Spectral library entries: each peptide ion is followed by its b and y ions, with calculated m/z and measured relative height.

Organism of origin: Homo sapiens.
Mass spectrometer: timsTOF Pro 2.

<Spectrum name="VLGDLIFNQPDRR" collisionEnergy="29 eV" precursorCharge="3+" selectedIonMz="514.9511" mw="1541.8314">
<MZ>932.470 785.401 722.389 665.847 637.336 579.823 543.300 523.281 385.208 331.220 270.181</MZ>
<relInt>23 9 64 73 100 42 37 62 15 30 40</relInt>
<label>"y7" "y6" "y12++" "y11++" "y10++" "y9++" "y4" "y8++" "b4" "y2" "b3"</label>
</Spectrum>

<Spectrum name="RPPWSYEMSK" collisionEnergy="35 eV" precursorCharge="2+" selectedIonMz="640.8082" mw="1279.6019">
<MZ>1134.504 1124.508 1047.472 1027.455 930.403 916.431 787.389 744.323 624.325 537.293 494.228 365.185</MZ>
<relInt>58 50 100 58 40 73 61 50 69 86 22 64</relInt>
<label>"b9" "y9" "b8" "y8" "y7" "b7" "b6" "y6" "b5" "b4" "y4" "y3"</label>
</Spectrum>

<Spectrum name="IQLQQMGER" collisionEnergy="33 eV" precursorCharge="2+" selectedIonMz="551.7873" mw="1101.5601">
<MZ>989.483 861.425 799.413 748.341 742.392 620.282 492.223 361.183 242.150</MZ>
<relInt>52 70 34 82 69 71 30 100 63</relInt>
<label>"y8" "y7" "b7" "y6" "b6" "y5" "y4" "y3" "b2"</label>
</Spectrum>

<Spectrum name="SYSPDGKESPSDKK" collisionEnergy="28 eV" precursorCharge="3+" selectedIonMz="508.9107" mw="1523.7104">
<MZ>1090.537 790.394 637.815 625.762 594.299 550.214 545.772</MZ>
<relInt>38 53 100 58 53 52 45</relInt>
<label>"y10" "y7" "y12++" "b12++" "y11++" "b5" "y10++"</label>
</Spectrum>

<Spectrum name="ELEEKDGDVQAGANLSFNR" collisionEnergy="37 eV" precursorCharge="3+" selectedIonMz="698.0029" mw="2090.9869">
<MZ>1348.660 1342.612 1077.544 1015.458 949.485 916.389 878.448 860.916 821.426 750.389 728.831 646.323 636.346 636.291 629.314 539.275 523.262 508.233 458.698 436.230 243.134</MZ>
<relInt>27 27 19 38 26 18 31 33 30 44 28 45 48 100 20 15 48 50 59 20 59</relInt>
<label>"y13" "b13" "y10" "b9" "y9" "b8" "y8" "y16++" "y7" "y6" "b14++" "y12++" "y5" "b12++" "b5" "y10++" "y4" "b9++" "b8++" "y3" "b2"</label>
</Spectrum>